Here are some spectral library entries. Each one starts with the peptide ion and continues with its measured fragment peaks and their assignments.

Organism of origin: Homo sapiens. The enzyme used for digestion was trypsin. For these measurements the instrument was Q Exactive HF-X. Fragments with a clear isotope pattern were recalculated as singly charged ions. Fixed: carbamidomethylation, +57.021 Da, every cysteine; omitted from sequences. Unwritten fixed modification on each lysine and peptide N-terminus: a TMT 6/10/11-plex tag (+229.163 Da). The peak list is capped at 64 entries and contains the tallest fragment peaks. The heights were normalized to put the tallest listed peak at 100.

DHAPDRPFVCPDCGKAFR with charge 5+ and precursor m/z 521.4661
110.071 6 imm H
120.081 1 imm F
133.043 2 imm C(cam)
175.119 4 y(1)
185.165 12
213.160 7
227.635 10
230.171 12 whole tag
241.632 6 b(2)²⁺
242.150 3
301.244 2
329.239 3
345.198 6 b(1)
350.185 2
360.200 4
369.189 1
376.277 3
428.308 1
454.262 2 a(2)
475.227 4
482.257 7 b(2)
492.304 1
553.294 1 b(3)
583.304 2 b(8)²⁺
588.310 12
590.814 2
665.405 2
699.351 1
700.346 2
716.371 2
717.373 5
829.455 3
830.458 13
886.505 2
888.514 2
898.652 1
903.548 3
929.526 2
967.537 8 y(6)
1022.663 1
1042.629 19
1082.564 2 y(7)
1135.746 2
1137.602 2
1205.791 1
1234.816 5
1236.672 3 a(9)
1248.797 2
1254.809 1
1264.667 1 b(9)
1333.887 3
1339.646 1 y(9)
1405.924 29
1408.932 14
1519.024 2
1563.049 100
1563.323 2
1682.835 2 y(12)
1703.004 2
1839.938 2
2051.020 5 y(15)
2449.420 1
Est. probability: 0.99

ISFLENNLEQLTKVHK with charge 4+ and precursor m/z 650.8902
101.071 6 imm Q
102.055 18 imm E
110.071 22 imm H
120.081 24 imm F
133.043 33
136.076 53
150.059 6
173.150 8
175.119 6
212.067 5
226.083 7
229.094 8 int(NN)
230.171 100 whole tag
243.135 5 int(LE)
246.128 5
248.181 9
313.244 5
315.260 7 a(1)
323.099 6
343.255 17 b(1)
376.277 46 y(1)
386.261 6
430.287 26 b(2)
445.298 6
446.246 29
513.336 46 y(2)
549.361 12 a(3)
559.347 7 b(3)-H2O
560.323 7
577.356 66 b(3)
593.315 54
612.404 14 y(3)
662.446 6 a(4)
675.353 15
690.441 51 b(4)
728.383 10
737.371 9
756.378 38
774.420 5
819.484 46 b(5)
824.401 81
888.414 13
916.410 31
923.473 18
933.526 24 b(6)
969.663 14 y(4)
1029.493 9
1030.542 5 b(7)-NH3
1036.557 5
1047.569 28 b(7)
1070.711 41 y(5)
1156.735 5
1183.795 37 y(6)
1216.696 5
1286.777 9
1294.829 20 y(7)-NH3
1301.856 21
1311.854 36 y(7)
1405.864 5
1422.885 16 y(8)-H2O
1440.898 45 y(8)
1450.882 6
1553.982 10 y(9)
1563.973 5
Est. probability: 0.99

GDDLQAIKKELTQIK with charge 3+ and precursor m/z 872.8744
101.071 3 imm Q
102.055 3 imm E
110.072 16
120.081 8
136.076 9
155.127 3
156.124 4
158.137 4
173.150 5
175.120 4
176.160 3
186.154 3
188.160 3
213.088 2
230.171 51 whole tag
240.099 3
241.083 3
244.094 3
248.182 3
258.110 5
274.188 3
358.230 5
376.277 32 y(1)
402.220 7 b(2)
429.268 7
475.346 7
489.362 5 y(2)
517.247 17 b(3)
576.394 7
617.421 3 y(3)
631.343 6
638.352 3
704.453 7
718.469 5 y(4)
758.391 5 b(5)
778.412 10
803.522 3
829.428 5 b(6)
831.553 3 y(5)
891.496 3
892.500 3
910.466 3
960.598 3 y(6)
1020.540 5
1122.548 4
1263.625 4
1299.772 3 b(8)
1317.858 3 y(7)
1657.028 3 b(9)
1675.116 4 y(8)
1786.078 7 b(10)
1899.163 3 b(11)
1943.252 3
2100.390 8 y(12)
2128.268 6 b(13)
2215.409 4 y(13)
2241.349 3 b(14)
2302.364 4
2387.458 5
2441.473 9
2459.493 39
2461.500 17
2598.603 5
2615.619 100
Est. probability: 0.99

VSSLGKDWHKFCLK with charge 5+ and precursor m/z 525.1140
110.072 27 imm H
120.081 3 imm F
136.076 2
159.092 15 imm W
173.150 2
175.120 2
222.103 2
224.119 2
230.171 52 whole tag
234.169 2
248.167 3
248.181 2
301.245 3 a(1)
307.120 3
313.245 3
324.146 7 int(WH)
329.239 4 b(1)
330.271 3
376.277 16 y(1)
386.262 3
416.272 3 b(2)
457.279 3
485.293 2 b(3)-H2O
489.361 10 y(2)
490.283 2 b(9)³⁺
530.315 4 int(GKD)
609.371 2 b(10)³⁺
636.384 2
642.394 2 int(HKF)
649.392 12 y(3)
681.405 7 int(WHK)
796.461 14 y(4)
817.463 3
914.052 2
988.570 4
990.581 2
991.578 4
996.596 2
998.601 6
1004.598 8
1030.668 6 b(6)
1073.713 5
1135.658 2
1145.697 100 b(7)
1153.720 41 y(5)
1202.718 2
1290.779 24 y(6)
1303.781 7 a(8)
1331.776 14 b(8)
1440.840 5 a(9)
1459.831 12 y(7)-NH3
1468.837 2 b(9)
1476.859 13 y(7)
1485.863 2
1572.850 29
1798.096 2
1958.438 2
1973.162 2 b(11)
2006.165 3 y(10)
2105.195 3
2293.312 5 y(13)
2311.308 2
2391.380 2
2465.421 10
Est. probability: 0.99